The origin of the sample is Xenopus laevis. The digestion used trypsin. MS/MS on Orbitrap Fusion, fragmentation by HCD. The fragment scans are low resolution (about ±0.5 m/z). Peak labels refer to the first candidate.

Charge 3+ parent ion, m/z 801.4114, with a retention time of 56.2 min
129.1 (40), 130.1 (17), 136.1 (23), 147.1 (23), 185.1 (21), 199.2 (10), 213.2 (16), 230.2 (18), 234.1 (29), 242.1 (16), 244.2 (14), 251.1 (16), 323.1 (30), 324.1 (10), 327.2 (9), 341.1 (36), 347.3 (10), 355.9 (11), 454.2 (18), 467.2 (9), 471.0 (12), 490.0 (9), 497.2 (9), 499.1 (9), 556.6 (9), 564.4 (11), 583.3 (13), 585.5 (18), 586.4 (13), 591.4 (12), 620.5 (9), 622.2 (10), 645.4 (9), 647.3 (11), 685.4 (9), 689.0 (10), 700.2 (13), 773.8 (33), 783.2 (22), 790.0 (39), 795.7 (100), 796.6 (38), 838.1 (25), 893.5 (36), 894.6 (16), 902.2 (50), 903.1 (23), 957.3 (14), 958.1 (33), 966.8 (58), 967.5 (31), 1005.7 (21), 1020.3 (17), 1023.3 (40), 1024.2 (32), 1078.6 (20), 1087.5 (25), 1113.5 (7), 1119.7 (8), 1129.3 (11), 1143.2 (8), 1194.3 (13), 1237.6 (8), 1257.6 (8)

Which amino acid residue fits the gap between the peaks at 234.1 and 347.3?
The two peaks differ by 113.2; this matches leucine or isoleucine (L/I), residue mass 113.1.

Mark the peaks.
147.1 → y1
234.1 → y2
347.3 → y3
773.8 → y13++
838.1 → y14++
902.2 → y15++
966.8 → y16++
1023.3 → y17++
1087.5 → y18++
230.2 → b2
622.2 → b10++
129.1 → y1-H2O
213.2 → b2-NH3
341.1 → b3-NH3
454.2 → b4-NH3
583.3 → b5-NH3
1119.7 → b19-H2O++
795.7 → precursor-H2O+++

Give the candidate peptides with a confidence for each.
QTQLEQEEQQRLSELSQLSK - secure

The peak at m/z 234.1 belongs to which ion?
m/z 234.1 is y2: the last 2 residues (SK), charge 1+.

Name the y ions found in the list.
y1, y2, y3, y13, y14, y15, y16, y17 and y18.

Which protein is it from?
Mitochondrial import inner membrane translocase subunit TIM50 (timm50.S, A0A1L8F409), residues 329 to 348.

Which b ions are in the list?
b2 and b10.